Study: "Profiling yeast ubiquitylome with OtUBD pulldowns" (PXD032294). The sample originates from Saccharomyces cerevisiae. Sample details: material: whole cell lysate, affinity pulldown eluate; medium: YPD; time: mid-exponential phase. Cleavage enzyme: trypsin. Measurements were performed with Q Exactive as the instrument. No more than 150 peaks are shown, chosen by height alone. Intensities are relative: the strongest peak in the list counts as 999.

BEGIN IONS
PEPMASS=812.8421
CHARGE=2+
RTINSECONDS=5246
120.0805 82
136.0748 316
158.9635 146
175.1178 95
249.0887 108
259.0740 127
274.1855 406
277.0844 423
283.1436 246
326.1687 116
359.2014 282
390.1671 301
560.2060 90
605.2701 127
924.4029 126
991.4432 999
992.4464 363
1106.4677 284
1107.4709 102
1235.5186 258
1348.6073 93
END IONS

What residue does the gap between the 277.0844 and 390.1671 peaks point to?
The observed gap, 113.0827, agrees with the residue mass of leucine or isoleucine (L/I), 113.0841.

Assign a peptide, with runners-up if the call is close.
M(ox)ELEDPNEFDDVR
Conf.: almost certain
Lower-ranked matches: none

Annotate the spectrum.
120.0805 immonium F, 175.1178 y1, 249.0887 a2, 259.0740 b2-H2O, 274.1855 y2, 277.0844 b2, 326.1687 b3-CH4SO, 390.1671 b3, 991.4432 y8, 992.4464 y8+i, 1106.4677 y9, 1107.4709 y9+i, 1235.5186 y10, 1348.6073 y11

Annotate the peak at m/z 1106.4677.
At m/z 1106.4677: y9, corresponding to the last 9 residues (DPNEFDDVR), charge 1+.

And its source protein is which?
Metal homeostatis protein BSD2 (BSD2, P38356), residues 243 to 255.

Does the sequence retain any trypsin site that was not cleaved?
No missed sites.